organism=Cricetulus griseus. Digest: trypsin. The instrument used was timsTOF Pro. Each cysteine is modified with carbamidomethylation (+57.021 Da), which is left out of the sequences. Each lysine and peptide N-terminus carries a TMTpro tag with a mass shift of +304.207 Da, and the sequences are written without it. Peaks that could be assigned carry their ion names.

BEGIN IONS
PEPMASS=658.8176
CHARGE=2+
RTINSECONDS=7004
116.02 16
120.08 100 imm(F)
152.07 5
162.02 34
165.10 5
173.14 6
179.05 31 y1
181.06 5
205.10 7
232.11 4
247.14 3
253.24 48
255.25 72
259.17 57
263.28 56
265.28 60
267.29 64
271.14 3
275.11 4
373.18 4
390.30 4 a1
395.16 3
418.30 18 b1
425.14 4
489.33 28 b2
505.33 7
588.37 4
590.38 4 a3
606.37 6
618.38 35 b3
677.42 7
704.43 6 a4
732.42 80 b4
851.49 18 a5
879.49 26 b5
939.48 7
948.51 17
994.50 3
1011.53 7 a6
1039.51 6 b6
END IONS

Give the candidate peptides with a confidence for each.
LAENFCVC
Estimated confidence: 99%
Other candidates: none